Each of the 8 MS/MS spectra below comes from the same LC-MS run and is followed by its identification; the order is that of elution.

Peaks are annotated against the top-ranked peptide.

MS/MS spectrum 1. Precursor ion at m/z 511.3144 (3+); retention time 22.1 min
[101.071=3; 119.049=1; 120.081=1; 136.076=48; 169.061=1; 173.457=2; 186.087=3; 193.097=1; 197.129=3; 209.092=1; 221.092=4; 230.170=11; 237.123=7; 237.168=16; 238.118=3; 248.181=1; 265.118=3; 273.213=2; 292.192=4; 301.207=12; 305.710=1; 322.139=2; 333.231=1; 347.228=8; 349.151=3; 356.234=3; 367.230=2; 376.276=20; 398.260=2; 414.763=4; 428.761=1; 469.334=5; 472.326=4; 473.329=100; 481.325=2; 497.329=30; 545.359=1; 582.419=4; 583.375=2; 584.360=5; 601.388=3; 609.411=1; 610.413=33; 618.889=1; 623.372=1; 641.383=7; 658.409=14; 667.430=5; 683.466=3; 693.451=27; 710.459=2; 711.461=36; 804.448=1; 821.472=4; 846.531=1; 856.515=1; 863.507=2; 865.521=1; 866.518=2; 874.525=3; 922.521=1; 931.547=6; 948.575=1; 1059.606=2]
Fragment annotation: 376.276 = y1 +K[+229.1629] | 473.329 = y2 +P | 237.168 = y2^2 | 601.388 = y3 +Q | 658.409 = y4 +G | 821.472 = y5 +Y | 922.521 = y6 +T | 301.207 = b1 +[+229.1629]-A | 398.260 = b2 +P | 497.329 = b3 +V | 610.413 = b4 +L | 711.461 = b5 +T | 874.525 = b6 +Y | 931.547 = b7 +G | 1059.606 = b8 +Q | 583.375 = y3-18 | 584.360 = y3-17 | 641.383 = y4-17 | 804.448 = y5-17 | 693.451 = b5-18 | 856.515 = b6-18 | 273.213 = a1 | 469.334 = a3 | 582.419 = a4 | 683.466 = a5 | 846.531 = a6 | 186.087 = GQ internal | 193.097 = YG-28 internal | 197.129 = PV internal | 221.092 = YG internal | 237.123 = TY-28 internal | 265.118 = TY internal | 322.139 = TYG internal | 349.151 = YGQ internal | 101.071 = imm(Q) | 136.076 = imm(Y) | 230.170 = tag ion
Putative peptide: [+229.1629]-APVLTYGQPK[+229.1629] (99%)
Precursor mass error: +2.5 ppm
Share of listed intensity explained: 88%
Backbone bonds with an ion: 9 of 9
Organism: Homo sapiens
Measured neutral mass: 1530.921 Da

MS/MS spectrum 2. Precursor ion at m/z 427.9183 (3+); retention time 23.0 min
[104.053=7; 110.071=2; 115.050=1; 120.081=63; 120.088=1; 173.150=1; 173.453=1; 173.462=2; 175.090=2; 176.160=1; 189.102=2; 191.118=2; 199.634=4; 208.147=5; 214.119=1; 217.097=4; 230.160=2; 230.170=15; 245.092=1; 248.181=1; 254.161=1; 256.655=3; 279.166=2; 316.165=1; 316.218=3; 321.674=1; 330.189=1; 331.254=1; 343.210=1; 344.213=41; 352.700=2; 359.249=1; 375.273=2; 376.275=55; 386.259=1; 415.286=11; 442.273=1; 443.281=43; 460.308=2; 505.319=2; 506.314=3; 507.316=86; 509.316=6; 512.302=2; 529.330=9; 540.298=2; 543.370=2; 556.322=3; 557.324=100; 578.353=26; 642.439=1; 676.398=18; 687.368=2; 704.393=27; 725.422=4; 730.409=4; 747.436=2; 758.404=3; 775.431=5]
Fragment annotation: 376.275 = y1 +K[+229.1629] | 507.316 = y2 +M | 254.161 = y2^2 | 578.353 = y3 +A | 725.422 = y4 +F | 344.213 = b1 +[+229.1629]-N | 443.281 = b2 +V | 557.324 = b3 +N | 704.393 = b4 +F | 775.431 = b5 +A | 359.249 = y1-17 | 540.298 = b3-17 | 687.368 = b4-17 | 758.404 = b5-17 | 316.218 = a1 | 415.286 = a2 | 529.330 = a3 | 676.398 = a4 | 747.436 = a5 | 214.119 = VN internal | 104.053 = imm(M) | 120.081 = imm(F) | 230.170 = tag ion
Putative peptide: [+229.1629]-NVNFAMK[+229.1629] (99%)
Precursor mass error: +1.1 ppm
Share of listed intensity explained: 88%
Backbone bonds with an ion: 6 of 6
Organism: Homo sapiens
Measured neutral mass: 1280.733 Da

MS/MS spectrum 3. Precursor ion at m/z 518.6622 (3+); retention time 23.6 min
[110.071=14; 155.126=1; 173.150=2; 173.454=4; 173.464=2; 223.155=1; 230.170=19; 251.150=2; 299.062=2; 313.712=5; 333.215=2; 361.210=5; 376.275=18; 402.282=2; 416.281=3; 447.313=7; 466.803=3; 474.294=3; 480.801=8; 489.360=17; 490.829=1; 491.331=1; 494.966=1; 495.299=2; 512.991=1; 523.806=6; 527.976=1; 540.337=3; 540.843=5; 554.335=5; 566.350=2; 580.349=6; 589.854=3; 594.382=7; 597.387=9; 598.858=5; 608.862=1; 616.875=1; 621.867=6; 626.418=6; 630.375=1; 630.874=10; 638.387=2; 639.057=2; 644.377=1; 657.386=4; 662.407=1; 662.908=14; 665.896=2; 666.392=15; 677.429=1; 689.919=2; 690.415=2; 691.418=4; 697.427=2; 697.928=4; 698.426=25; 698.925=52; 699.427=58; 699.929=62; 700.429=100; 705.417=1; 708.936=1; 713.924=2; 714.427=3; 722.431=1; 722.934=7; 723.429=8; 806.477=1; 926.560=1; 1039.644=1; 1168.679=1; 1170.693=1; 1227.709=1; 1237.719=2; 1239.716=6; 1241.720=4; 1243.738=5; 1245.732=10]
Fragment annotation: 376.275 = y1 +K[+229.1629] | 447.313 = y2 +A | 594.382 = y3 +F | 723.429 = y4 +E | 540.843 = y5^2 +K[+229.1629] | 597.387 = y6^2 +L | 361.210 = b1 +[+229.1629]-M | 474.294 = b2 +L | 416.281 = b3^2 +K[+229.1629] | 480.801 = b4^2 +E | 554.335 = b5^2 +F | 589.854 = b6^2 +A | 705.417 = y4-18 | 333.215 = a1 | 512.991 = prec-17^3 | 230.170 = tag ion
Putative peptide: [+229.1629]-MLK[+229.1629]EFAK[+229.1629] (90%)
Precursor mass error: +1.8 ppm
Share of listed intensity explained: 17%
Backbone bonds with an ion: 6 of 6
Measured neutral mass: 1552.965 Da

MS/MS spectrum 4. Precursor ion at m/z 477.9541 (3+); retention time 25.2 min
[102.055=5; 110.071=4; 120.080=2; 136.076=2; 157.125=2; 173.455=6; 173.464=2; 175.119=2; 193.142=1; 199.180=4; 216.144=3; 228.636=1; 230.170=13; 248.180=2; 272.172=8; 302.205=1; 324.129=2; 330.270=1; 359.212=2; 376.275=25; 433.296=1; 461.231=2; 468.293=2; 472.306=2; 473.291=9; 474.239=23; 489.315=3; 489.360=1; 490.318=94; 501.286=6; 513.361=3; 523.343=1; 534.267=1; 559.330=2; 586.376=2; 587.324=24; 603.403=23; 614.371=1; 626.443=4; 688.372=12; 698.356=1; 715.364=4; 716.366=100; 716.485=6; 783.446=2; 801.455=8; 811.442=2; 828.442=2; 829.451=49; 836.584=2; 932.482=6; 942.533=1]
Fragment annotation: 376.275 = y1 +K[+229.1629] | 490.318 = y2 +N | 603.403 = y3 +I | 302.205 = y3^2 | 716.485 = y4 +L | 359.212 = b1 +[+229.1629]-E | 474.239 = b2 +D | 587.324 = b3 +L | 716.366 = b4 +E | 829.451 = b5 +L | 942.533 = b6 +I | 472.306 = y2-18 | 473.291 = y2-17 | 586.376 = y3-17 | 698.356 = b4-18 | 811.442 = b5-18 | 559.330 = a3 | 688.372 = a4 | 801.455 = a5 | 102.055 = imm(E) | 230.170 = tag ion
Putative peptide: [+229.1629]-EDLELINK[+229.1629] (99%)
Precursor mass error: +1.3 ppm
Share of listed intensity explained: 83%
Backbone bonds with an ion: 7 of 7
Organism: Homo sapiens
Measured neutral mass: 1430.840 Da

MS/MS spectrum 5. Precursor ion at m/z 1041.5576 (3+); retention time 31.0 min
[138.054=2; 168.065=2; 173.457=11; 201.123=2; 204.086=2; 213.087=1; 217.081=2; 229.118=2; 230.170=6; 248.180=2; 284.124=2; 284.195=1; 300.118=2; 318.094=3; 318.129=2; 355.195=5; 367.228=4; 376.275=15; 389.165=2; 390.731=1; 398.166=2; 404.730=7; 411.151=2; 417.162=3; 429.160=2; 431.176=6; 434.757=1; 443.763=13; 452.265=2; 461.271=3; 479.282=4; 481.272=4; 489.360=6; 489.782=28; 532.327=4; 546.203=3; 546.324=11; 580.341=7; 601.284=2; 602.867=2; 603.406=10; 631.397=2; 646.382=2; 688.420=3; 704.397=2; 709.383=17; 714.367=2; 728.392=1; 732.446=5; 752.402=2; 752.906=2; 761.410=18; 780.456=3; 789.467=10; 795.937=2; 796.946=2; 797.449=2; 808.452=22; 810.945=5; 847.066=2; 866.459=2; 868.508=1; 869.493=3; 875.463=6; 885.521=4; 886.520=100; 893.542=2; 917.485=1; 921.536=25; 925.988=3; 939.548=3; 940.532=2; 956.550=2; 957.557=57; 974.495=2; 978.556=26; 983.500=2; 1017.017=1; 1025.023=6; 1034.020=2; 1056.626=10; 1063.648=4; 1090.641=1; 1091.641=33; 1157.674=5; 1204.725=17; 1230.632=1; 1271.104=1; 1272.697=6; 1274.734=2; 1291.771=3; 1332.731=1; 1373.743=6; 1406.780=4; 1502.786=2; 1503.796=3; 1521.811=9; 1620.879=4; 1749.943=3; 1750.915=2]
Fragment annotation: 376.275 = y1 +K[+229.1629] | 489.360 = y2 +L | 603.406 = y3 +N | 732.446 = y4 +E | 789.467 = y5 +G | 886.520 = y6 +P | 443.763 = y6^2 | 957.557 = y7 +A | 479.282 = y7^2 | 1056.626 = y8 +V | 1157.674 = y9 +T | 1272.697 = y10 +D | 1373.743 = y11 +T | 1502.786 = y12 +E | 367.228 = b1 +[+229.1629]-H | 481.272 = b2 +N | 580.341 = b3 +V | 709.383 = b4 +E | 355.195 = b4^2 | 808.452 = b5 +V | 404.730 = b5^2 | 921.536 = b6 +L | 461.271 = b6^2 | 978.556 = b7 +G | 489.782 = b7^2 | 1091.641 = b8 +I | 546.324 = b8^2 | 1204.725 = b9 +L | 602.867 = b9^2 | 646.382 = b10^2 +S | 1406.780 = b11 +D | 1521.811 = b12 +D | 761.410 = b12^2 | 1620.879 = b13 +V | 810.945 = b13^2 | 875.463 = b14^2 +E | 925.988 = b15^2 +T | 983.500 = b16^2 +D | 1034.020 = b17^2 +T | 868.508 = y6-18 | 869.493 = y6-17 | 434.757 = y6-18^2 | 939.548 = y7-18 | 940.532 = y7-17 | 452.265 = b6-18^2 | 1274.734 = b10-17 | 1503.796 = b12-18 | 752.402 = b12-18^2 | 866.459 = b14-18^2 | 974.495 = b16-18^2 | 1025.023 = b17-18^2 | 780.456 = a5 | 893.542 = a6 | 1063.648 = a8 | 201.123 = LS internal | 217.081 = TD internal | 229.118 = VE internal | 284.124 = PGE internal | 284.195 = LGI internal | 300.118 = TDT-18 internal | 318.094 = SDD internal | 318.129 = TDT internal | 398.166 = PGEN internal | 417.162 = SDDV internal | 431.176 = LSDD internal | 230.170 = tag ion | 752.906 = b12-18^2 13C
Putative peptide: [+229.1629]-HNVEVLGILSDDVETDTVAPGENLK[+229.1629] (99%)
Precursor mass error: -1.2 ppm
Share of listed intensity explained: 89%
Backbone bonds with an ion: 24 of 24
Organism: Homo sapiens
Measured neutral mass: 3121.651 Da

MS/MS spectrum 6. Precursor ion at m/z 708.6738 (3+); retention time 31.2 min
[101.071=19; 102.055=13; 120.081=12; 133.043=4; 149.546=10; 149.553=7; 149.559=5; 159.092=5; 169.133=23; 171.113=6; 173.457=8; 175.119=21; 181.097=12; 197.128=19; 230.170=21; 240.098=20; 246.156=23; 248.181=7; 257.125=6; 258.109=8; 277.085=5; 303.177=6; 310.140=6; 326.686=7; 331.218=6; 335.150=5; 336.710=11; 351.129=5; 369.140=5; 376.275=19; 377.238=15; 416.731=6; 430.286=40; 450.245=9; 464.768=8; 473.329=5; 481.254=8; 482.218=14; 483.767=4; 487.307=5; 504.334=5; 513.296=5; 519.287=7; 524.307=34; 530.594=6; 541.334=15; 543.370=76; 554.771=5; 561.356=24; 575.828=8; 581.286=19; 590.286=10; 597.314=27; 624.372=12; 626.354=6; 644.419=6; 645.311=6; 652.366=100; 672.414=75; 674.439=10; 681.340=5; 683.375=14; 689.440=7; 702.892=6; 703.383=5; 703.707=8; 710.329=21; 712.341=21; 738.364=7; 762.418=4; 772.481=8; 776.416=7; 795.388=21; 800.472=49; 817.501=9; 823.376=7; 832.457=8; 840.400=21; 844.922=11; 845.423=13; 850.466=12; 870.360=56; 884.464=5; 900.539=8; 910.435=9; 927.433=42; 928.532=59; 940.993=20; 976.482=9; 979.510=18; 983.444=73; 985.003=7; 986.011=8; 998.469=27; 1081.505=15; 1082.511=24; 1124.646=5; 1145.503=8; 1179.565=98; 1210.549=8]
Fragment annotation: 175.119 = y1 +R | 303.177 = y2 +Q | 450.245 = y3 +F | 597.314 = y4 +F | 712.341 = y5 +D | 840.400 = y6 +Q | 927.433 = y7 +S | 998.469 = y8 +A | 1145.503 = y9 +M[+15.9949] | 377.238 = b1 +[+229.1629]-F | 524.307 = b2 +F | 652.366 = b3 +Q | 850.466 = b5 +PT | 979.510 = b6 +E | 823.376 = y6-17 | 1081.505 = y9-64 | 1210.549 = y10-64 | 832.457 = b5-18 | 1179.565 = b8-18 | 624.372 = a3 | 101.071 = imm(Q) | 102.055 = imm(E) | 120.081 = imm(F) | 230.170 = tag ion
Putative peptide: [+229.1629]-FFQPTEM[+15.9949]ASQDFFQR (99%)
Precursor mass error: +0.5 ppm
Share of listed intensity explained: 35%
Backbone bonds with an ion: 13 of 14
Organism: Homo sapiens
Measured neutral mass: 2123.000 Da

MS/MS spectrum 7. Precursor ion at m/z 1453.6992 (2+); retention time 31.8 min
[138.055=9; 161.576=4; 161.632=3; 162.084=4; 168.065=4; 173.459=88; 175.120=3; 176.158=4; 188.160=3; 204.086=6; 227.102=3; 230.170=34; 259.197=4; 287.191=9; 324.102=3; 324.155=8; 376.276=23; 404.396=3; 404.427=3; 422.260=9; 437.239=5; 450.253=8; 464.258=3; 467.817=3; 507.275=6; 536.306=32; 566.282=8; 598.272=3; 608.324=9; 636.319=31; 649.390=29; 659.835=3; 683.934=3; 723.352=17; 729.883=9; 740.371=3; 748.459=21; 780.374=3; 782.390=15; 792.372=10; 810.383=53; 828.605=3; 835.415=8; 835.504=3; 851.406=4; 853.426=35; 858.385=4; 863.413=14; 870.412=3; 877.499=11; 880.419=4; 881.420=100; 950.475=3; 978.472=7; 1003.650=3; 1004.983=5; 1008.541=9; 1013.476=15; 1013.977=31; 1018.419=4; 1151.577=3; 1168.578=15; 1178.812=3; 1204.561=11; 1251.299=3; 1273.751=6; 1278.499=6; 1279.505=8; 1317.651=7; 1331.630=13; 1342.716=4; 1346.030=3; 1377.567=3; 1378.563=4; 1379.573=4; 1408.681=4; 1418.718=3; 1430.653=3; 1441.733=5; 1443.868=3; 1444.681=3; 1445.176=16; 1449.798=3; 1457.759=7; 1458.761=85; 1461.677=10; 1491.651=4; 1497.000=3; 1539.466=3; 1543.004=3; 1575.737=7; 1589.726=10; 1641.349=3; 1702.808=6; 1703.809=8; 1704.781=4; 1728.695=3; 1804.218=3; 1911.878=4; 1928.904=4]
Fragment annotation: 376.276 = y1 +K[+229.1629] | 536.306 = y2 +C[+57.0215] | 649.390 = y3 +L | 748.459 = y4 +V | 877.499 = y5 +E | 1008.541 = y6 +M | 1168.578 = y7 +C[+57.0215] | 1331.630 = y8 +Y | 1589.726 = y10 +EE | 1702.808 = y11 +I | 1928.904 = y13 +PE | 1013.476 = y14^2 +P | 287.191 = b1 +[+229.1629]-G | 450.253 = b2 +Y | 507.275 = b3 +G | 636.319 = b4 +E | 723.352 = b5 +S | 810.383 = b6 +S | 881.420 = b7 +A | 978.472 = b8 +P | 1204.561 = b10 +PE | 1317.651 = b11 +I | 1575.737 = b13 +EE | 1911.878 = y13-17 | 792.372 = b6-18 | 863.413 = b7-18 | 259.197 = a1 | 422.260 = a2 | 608.324 = a4 | 782.390 = a6 | 853.426 = a7 | 950.475 = a8 | 1444.681 = prec-18^2 | 1445.176 = prec-17^2 | 227.102 = PE internal | 324.102 = YC[+57.0215] internal | 324.155 = PPE internal | 437.239 = PPEI internal | 566.282 = PPEIE internal | 598.272 = PEIEE internal | 230.170 = tag ion | 1013.977 = y14^2 13C | 1703.809 = y11 13C
Putative peptide: [+229.1629]-GYGESSAPPEIEEYC[+57.0215]MEVLC[+57.0215]K[+229.1629] (90%)
Precursor mass error: +8.6 ppm
Share of listed intensity explained: 63%
Backbone bonds with an ion: 18 of 20
Organism: Homo sapiens
Measured neutral mass: 2905.384 Da

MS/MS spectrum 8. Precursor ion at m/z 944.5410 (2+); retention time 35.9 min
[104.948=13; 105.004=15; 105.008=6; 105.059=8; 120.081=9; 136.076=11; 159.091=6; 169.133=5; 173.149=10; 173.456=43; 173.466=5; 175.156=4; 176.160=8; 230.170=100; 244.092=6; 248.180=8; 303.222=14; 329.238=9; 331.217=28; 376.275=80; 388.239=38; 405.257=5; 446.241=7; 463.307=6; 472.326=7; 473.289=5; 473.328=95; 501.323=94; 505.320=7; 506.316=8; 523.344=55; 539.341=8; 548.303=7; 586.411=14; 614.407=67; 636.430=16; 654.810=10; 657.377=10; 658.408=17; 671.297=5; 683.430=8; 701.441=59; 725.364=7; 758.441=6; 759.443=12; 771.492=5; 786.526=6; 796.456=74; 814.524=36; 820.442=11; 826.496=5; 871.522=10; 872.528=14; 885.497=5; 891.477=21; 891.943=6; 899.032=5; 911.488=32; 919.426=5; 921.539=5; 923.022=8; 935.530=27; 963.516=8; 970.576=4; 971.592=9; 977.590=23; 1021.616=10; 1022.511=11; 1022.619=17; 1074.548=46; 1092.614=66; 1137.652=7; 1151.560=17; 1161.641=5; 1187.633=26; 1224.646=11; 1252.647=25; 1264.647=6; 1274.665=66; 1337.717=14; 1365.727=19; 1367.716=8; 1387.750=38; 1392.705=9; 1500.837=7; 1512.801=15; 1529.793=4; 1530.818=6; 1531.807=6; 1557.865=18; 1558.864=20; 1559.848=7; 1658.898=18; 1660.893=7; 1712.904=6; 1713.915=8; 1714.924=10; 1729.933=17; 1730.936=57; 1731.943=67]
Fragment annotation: 376.275 = y1 +K[+229.1629] | 523.344 = y2 +F | 636.430 = y3 +I | 796.456 = y4 +C[+57.0215] | 911.488 = y5 +D | 1074.548 = y6 +Y | 1187.633 = y7 +L | 1274.665 = y8 +S | 1387.750 = y9 +I | 1500.837 = y10 +I | 1557.865 = y11 +G | 331.217 = b1 +[+229.1629]-T | 388.239 = b2 +G | 501.323 = b3 +I | 614.407 = b4 +I | 701.441 = b5 +S | 814.524 = b6 +L | 977.590 = b7 +Y | 1092.614 = b8 +D | 1252.647 = b9 +C[+57.0215] | 1365.727 = b10 +I | 1512.801 = b11 +F | 506.316 = y2-17 | 683.430 = b5-18 | 303.222 = a1 | 473.328 = a3 | 586.411 = a4 | 786.526 = a6 | 1224.646 = a9 | 935.530 = prec-18^2 | 120.081 = imm(F) | 136.076 = imm(Y) | 230.170 = tag ion | 1558.864 = y11 13C
Putative peptide: [+229.1629]-TGIISLYDC[+57.0215]IFK[+229.1629] (99%)
Precursor mass error: +4.9 ppm
Share of listed intensity explained: 64%
Backbone bonds with an ion: 11 of 11
Organism: Homo sapiens
Measured neutral mass: 1887.067 Da

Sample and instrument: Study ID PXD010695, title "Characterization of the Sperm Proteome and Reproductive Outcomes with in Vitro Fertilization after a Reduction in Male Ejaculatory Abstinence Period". Organism(s): Homo sapiens. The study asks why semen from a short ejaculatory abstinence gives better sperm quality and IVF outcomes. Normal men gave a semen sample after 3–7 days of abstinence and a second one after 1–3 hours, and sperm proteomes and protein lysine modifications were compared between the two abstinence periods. The sample: material: sperm from semen; clinical group: normal. Enzyme used for proteolysis: trypsin. The instrument in this experiment was Orbitrap Fusion; ions were fragmented by HCD.